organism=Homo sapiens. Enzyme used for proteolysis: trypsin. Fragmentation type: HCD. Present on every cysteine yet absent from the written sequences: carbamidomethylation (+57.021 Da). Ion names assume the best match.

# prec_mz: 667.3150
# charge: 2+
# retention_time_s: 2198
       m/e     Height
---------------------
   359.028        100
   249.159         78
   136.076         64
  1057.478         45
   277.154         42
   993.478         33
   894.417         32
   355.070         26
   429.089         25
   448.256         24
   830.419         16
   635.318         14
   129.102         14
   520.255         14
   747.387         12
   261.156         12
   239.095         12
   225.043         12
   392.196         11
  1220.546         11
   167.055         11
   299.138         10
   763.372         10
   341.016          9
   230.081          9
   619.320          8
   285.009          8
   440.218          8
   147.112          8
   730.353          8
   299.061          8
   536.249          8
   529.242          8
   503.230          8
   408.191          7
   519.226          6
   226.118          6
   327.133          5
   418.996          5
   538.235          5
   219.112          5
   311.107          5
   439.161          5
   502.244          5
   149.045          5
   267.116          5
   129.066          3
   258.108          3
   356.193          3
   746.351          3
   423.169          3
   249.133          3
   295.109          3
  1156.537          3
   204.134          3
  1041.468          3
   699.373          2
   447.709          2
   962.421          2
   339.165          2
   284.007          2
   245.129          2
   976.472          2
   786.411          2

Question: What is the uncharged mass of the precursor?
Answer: Applying (m/z − 1.00728) × 2 yields 1332.615 Da.

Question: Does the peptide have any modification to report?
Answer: Yes: oxidation on M4.

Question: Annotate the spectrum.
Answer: 147.112 (y1 +K), 261.156 (y2 +N), 392.196 (y3 +M), 520.255 (y4 +Q), 619.320 (y5 +V), 747.387 (y6 +Q), 894.417 (y7 +M[Oxidation]), 447.709 (y7++), 1057.478 (y8 +Y), 529.242 (y8++), 1220.546 (y9 +Y), 277.154 (b2 +IY), 440.218 (b3 +Y), 129.102 (y1-H2O), 502.244 (y4-H2O), 503.230 (y4-NH3), 730.353 (y6-NH3), 830.419 (y7-CH4SO), 993.478 (y8-CH4SO), 1156.537 (y9-CH4SO), 249.159 (a2), 635.318 (parent-CH4SO++), 299.138 (internal YY-CO), 311.107 (internal YM[Oxidation]), 327.133 (internal YY), 356.193 (internal QVQ), 439.161 (internal YM[Oxidation]Q), 538.235 (internal YM[Oxidation]QV), 136.076 (immonium Y)

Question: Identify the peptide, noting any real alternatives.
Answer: IYYM[Oxidation]QVQMNK
Certainty: 95%